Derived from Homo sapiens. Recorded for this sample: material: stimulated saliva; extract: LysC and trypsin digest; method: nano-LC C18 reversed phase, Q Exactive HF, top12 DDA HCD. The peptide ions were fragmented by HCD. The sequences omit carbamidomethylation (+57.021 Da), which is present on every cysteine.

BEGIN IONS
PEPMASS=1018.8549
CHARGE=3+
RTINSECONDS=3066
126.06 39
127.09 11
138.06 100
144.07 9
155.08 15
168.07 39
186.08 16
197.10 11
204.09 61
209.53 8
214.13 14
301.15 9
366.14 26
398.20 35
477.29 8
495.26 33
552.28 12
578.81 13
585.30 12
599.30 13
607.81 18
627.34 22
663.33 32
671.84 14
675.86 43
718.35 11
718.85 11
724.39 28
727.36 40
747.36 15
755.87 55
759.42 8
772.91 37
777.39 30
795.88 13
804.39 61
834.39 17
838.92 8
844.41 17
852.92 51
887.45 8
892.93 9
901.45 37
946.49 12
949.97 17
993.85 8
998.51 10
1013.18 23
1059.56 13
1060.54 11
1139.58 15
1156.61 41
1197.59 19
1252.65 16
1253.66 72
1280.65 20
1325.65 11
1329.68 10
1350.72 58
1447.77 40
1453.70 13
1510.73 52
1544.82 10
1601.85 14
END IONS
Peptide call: GRPQGPPQQGGHQQGPPPPPPGKPQGPPPQG - very strong
Mods: none; Error: +3.2 ppm; Backbone bonds with an ion: 16 of 30; Neutral mass: 3053.543 Da
Explained peaks: {"127.09": "int GP-CO", "155.08": "int GP", "197.10": "b2-NH3", "214.13": "b2", "301.15": "y3", "398.20": "y4", "477.29": "int PPPGK", "495.26": "y5", "552.28": "y6", "578.81": "y12++", "599.30": "b12++", "627.34": "y13++", "663.33": "b13++", "675.86": "y14++", "718.35": "b14-H2O++", "718.85": "b14-NH3++", "724.39": "y15++", "727.36": "b14++", "747.36": "b15-NH3++", "755.87": "b15++", "772.91": "y16++", "777.39": "y8", "795.88": "b16-NH3++", "804.39": "b16++", "844.41": "b17-NH3++", "852.92": "b17++", "892.93": "b18-NH3++", "901.45": "b18++", "946.49": "b9", "949.97": "b19++", "998.51": "b20++", "1013.18": "p-NH3+++", "1059.56": "y11", "1139.58": "b23++", "1156.61": "y12", "1197.59": "b12", "1253.66": "y13", "1280.65": "b26++", "1325.65": "b13", "1350.72": "y14", "1447.77": "y15", "1453.70": "b14", "1510.73": "b15", "1544.82": "y16", "1601.85": "y17"}